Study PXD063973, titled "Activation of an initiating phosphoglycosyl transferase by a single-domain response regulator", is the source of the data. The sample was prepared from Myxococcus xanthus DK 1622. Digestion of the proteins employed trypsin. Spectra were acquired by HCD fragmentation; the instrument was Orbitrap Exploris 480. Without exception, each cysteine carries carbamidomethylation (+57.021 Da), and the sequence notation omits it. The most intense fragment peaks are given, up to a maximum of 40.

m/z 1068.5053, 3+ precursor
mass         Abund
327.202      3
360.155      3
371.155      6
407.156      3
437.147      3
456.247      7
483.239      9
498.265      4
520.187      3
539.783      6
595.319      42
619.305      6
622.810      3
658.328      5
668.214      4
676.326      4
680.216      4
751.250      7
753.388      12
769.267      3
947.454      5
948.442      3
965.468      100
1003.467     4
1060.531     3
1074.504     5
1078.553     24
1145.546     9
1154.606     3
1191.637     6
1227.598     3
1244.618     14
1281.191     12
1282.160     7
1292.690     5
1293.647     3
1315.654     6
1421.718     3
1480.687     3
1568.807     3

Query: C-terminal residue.
The residue is arginine (R).

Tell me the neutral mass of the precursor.
(m/z − 1.00728) × 3 = 3202.494 Da.

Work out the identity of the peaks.
  498.265 y4
  595.319 y5
  753.388 y7
  965.468 y9
  483.239 y9^2+
  1078.553 y10
  539.783 y10^2+
  1191.637 y11
  1292.690 y12
  1421.718 y13
  1568.807 y14
  327.202 b3
  456.247 b4
  619.305 b5
  676.326 b6
  1003.467 b9
  1074.504 b10
  1145.546 b11
  1244.618 b12
  1315.654 b13
  947.454 y9-18
  948.442 y9-17
  1060.531 y10-18
  658.328 b6-18
  1227.598 b12-17
  371.155 internal PDGT
  407.156 internal NEY
  437.147 internal CFE

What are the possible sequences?
VINEYGPTEAAVACCFETLLPDGTPPPER (prob. 0.99)

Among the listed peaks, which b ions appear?
b3, b4, b5, b6, b9, b10, b11, b12 and b13.

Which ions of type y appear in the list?
y4, y5, y7, y9, y10, y11, y12, y13 and y14.

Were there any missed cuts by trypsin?
None were missed.